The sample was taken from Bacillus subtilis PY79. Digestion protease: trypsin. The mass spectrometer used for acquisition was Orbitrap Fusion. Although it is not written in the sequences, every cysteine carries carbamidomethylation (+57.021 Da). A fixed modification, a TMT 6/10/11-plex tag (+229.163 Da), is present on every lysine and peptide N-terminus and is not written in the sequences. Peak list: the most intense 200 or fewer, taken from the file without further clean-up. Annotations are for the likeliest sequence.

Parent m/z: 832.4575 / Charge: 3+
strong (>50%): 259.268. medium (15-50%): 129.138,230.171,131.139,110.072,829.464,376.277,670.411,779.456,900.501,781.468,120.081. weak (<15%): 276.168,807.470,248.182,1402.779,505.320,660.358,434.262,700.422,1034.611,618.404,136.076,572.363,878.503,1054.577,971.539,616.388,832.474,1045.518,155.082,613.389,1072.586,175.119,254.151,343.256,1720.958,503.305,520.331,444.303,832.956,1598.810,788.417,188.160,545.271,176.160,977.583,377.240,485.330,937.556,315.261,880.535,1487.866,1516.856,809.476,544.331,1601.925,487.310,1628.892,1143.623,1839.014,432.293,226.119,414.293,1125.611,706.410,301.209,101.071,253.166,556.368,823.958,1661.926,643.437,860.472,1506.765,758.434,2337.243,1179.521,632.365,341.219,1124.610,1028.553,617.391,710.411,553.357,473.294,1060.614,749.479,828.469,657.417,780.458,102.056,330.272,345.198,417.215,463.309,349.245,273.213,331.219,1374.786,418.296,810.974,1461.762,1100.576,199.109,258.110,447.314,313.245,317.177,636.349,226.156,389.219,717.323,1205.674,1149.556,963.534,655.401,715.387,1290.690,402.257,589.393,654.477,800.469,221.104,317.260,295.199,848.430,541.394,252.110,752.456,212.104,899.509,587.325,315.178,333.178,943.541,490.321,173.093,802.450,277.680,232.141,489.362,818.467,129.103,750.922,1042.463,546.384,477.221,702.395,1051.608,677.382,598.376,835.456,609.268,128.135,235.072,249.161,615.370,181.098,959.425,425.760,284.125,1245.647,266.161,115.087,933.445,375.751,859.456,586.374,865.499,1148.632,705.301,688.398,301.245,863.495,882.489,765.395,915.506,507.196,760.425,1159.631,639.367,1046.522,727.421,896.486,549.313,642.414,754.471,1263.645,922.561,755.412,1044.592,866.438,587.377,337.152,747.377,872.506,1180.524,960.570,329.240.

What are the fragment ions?
376.277  y1
505.320  y2
253.166  y2²⁺
618.404  y3
781.468  y4
880.535  y5
937.556  y6
1034.611  y7
1205.674  y9
343.256  b1
444.303  b2
572.363  b3
700.422  b4
829.464  b5
900.501  b6
971.539  b7
1072.586  b8
1143.623  b9
1290.690  b10
1461.762  b12
487.310  y2-H2O
882.489  b6-H2O
1054.577  b8-H2O
1125.611  b9-H2O
1598.810  b14-NH3
315.261  a1
872.506  a6
943.541  a7
1044.592  a8
254.151  PGV internal
417.215  PGVY internal
101.071  Imm-Q
102.056  Imm-E
120.081  Imm-F
136.076  Imm-Y
230.171  whole tag
128.135  reporter
129.138  reporter
131.139  reporter

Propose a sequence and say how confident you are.
ITQQEAATAFGNPGVYIEK
Confidence in the match: 0.99

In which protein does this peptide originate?
Biotin carboxylase 1 (accC1, P49787), residues 183 to 201.